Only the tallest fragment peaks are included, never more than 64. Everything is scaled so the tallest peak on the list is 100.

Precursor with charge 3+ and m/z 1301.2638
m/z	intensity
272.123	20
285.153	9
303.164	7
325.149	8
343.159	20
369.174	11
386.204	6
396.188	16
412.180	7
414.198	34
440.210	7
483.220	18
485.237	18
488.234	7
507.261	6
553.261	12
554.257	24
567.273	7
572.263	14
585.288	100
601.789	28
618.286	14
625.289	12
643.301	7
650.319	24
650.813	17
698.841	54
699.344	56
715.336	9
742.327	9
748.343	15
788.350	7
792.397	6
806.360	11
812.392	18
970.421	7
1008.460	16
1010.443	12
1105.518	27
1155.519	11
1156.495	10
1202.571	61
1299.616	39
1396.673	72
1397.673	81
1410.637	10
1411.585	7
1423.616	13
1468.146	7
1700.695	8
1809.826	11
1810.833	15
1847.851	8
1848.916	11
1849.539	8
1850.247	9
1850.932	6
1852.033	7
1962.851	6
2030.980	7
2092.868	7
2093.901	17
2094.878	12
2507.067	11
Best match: AAEAAASAYYNPGNPHNVYMPTSQPPPPPYYPPEDK, 90%
Mods: none | Calculated monoisotopic mass: 3900.7730 Da | Precursor error: -0.9 ppm | Backbone bonds with an ion: 15 of 35 | Observed mass: 3900.770 Da | Order not shown by the fragments: A1-E3, Y10-Q24, P29-Y30, P33-K36
Assignments: b3 (272.123) | b4-18 (325.149) | b4 (343.159) | a5 (386.204) | b5-18 (396.188) | b5 (414.198) | b6 (485.237) | y4 (488.234) | y9^2 (553.261) | b7-18 (554.257) | y5-18 (567.273) | b7 (572.263) | y5 (585.288) | y10^2 (601.789) | int(PPPYY) (618.286) | b8-18 (625.289) | b8 (643.301) | y11^2 (650.319) | y12^2 (698.841) | y12^2 M+1 (699.344) | int(PHNVYM) (742.327) | y6 (748.343) | b9-18 (788.350) | b9 (806.360) | y8 (1008.460) | y9 (1105.518) | y10 (1202.571) | y11 (1299.616) | y12 (1396.673) | y12 M+1 (1397.673)

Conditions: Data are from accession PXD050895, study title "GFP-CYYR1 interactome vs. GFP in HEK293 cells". The sample was prepared from Homo sapiens. Experimental condition: strain: HEK293; material: cell lysate; extract: GFP-Trap affinity pull-down. The digest was prepared with trypsin. Fragmentation: HCD; instrument: Q Exactive HF-X.